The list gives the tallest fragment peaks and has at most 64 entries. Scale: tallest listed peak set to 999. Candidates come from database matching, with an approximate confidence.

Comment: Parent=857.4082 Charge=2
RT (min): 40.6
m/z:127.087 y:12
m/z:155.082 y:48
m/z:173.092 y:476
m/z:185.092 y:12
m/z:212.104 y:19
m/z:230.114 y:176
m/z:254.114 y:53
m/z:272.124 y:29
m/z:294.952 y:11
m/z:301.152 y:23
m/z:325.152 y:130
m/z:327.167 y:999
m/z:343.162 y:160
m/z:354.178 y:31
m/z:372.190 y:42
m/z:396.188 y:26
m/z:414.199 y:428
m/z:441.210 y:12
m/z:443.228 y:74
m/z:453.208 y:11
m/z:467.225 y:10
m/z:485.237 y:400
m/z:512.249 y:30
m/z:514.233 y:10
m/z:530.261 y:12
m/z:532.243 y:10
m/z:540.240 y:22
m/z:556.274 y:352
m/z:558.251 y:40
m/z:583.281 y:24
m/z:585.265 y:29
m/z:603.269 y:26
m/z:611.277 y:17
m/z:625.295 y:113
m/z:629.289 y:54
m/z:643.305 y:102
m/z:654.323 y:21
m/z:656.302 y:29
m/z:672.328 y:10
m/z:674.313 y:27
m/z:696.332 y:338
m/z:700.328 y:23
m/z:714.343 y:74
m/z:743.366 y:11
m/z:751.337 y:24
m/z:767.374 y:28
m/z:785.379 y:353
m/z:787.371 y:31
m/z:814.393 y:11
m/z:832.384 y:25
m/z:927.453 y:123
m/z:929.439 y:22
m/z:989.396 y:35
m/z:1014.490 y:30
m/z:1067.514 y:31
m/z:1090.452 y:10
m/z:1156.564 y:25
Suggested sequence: [+42.0106]-AASAAAASAAAASAASGSPGPG
Confidence in the match: confident
PTMs: acetylation on the N-terminus | Formula: C69H112N22O29 | Theoretical neutral mass: 1712.7966 Da | Explained intensity: 89% | Bond coverage: 16 of 21 | From protein: Transcription intermediary factor 1-beta (TRIM28, Q13263)
Annotated peaks: [(155.08, "y_2-H2O"), (173.09, "y_2"), (185.09, "b_2"), (212.10, "y_3-H2O"), (230.11, "y_3"), (254.11, "b_3-H2O"), (272.12, "b_3"), (301.15, "ASAA internal"), (325.15, "b_4-H2O"), (327.17, "y_4"), (343.16, "b_4"), (396.19, "b_5-H2O"), (414.20, "b_5"), (453.21, "y_6-H2O"), (467.23, "b_6-H2O"), (485.24, "b_6"), (540.24, "y_7-H2O"), (556.27, "b_7"), (558.25, "y_7"), (611.28, "y_8-H2O"), (625.30, "b_8-H2O"), (629.29, "y_8"), (643.31, "b_8"), (696.33, "b_9-H2O"), (700.33, "y_9"), (714.34, "b_9"), (767.37, "b_10-H2O"), (785.38, "b_10"), (927.45, "b_12"), (929.44, "y_12"), (1014.49, "b_13"), (1067.51, "b_14-H2O"), (1156.56, "b_15")]

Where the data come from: The sample analysed here came from Homo sapiens. Tandem mass spectra were obtained by HCD.